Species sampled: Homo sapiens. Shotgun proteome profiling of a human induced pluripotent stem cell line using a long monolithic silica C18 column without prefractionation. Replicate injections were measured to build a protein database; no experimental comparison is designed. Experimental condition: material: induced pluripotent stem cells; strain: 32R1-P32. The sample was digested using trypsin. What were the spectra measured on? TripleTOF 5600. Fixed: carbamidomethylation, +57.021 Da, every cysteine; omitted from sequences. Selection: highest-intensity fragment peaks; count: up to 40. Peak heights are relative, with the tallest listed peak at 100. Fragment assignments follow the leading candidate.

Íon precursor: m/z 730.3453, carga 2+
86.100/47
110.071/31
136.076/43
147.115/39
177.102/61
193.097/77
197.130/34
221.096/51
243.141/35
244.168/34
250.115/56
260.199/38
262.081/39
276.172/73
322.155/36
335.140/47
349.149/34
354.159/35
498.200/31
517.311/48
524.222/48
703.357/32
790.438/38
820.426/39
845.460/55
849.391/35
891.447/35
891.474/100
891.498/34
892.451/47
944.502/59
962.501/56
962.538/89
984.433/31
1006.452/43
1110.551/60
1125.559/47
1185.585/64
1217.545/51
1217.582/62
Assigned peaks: y1 +K (147.115), y2 +L (260.199), y5 +EGA (517.311), y8 +TCL (891.474), y9 +A (962.501), y10 +Y (1125.559), b2 +GY (221.096), b3 +N (335.140), b4 +Y (498.200), y9-H2O (944.502), a2 (193.097), Imm-L/I (86.100), Imm-Y (136.076)
Candidate: GYNYATCLEGALK (very strong, 99%)
Molecular formula: C64H98N16O21S; Monoisotopic mass: 1458.6813 Da; Mass error: -3.6 ppm; Cleavages seen: 7 of 12; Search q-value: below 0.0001